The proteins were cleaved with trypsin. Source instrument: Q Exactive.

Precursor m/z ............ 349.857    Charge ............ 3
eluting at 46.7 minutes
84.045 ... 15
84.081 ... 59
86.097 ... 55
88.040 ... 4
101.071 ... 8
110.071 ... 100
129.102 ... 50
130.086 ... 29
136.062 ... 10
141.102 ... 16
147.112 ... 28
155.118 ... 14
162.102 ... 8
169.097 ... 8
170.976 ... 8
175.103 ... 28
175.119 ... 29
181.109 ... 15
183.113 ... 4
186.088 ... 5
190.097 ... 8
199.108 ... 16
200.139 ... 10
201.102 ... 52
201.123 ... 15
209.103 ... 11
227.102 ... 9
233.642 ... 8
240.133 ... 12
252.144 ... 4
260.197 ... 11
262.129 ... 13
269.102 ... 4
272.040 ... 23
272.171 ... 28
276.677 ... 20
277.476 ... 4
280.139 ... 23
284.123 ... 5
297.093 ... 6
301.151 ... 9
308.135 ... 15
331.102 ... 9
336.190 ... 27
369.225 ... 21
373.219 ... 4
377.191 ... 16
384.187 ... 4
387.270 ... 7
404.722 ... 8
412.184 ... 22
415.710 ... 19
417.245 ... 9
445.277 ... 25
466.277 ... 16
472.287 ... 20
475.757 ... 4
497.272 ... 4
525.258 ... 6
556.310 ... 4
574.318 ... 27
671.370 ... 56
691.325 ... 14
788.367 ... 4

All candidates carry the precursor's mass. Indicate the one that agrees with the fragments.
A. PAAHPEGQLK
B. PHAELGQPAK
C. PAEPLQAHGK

PAAHPEGQLK, listed as A.

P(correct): 99%
Interpreted peaks:
* 110.07 = imm(H)
* 84.08 = imm(K-NH3)
* 671.37 = y6
* 86.10 = imm(L/I)
* 129.10 = y1-H2O
* 130.09 = y1-NH3
* 147.11 = y1
* 574.32 = y5
* 336.19 = y6++
* 445.28 = y4
* 280.14 = int. AAH
* 412.18 = int. PEGQ
* 377.19 = b4
* 141.10 = a2
* 84.05 = imm(E-H2O)
* 240.13 = b3
* 260.20 = y2
* 101.07 = imm(Q)
* 404.72 = y7++
* 169.10 = b2
* 284.12 = int. PEG
* 556.31 = y5-H2O
* 475.76 = y9++
* 788.37 = b8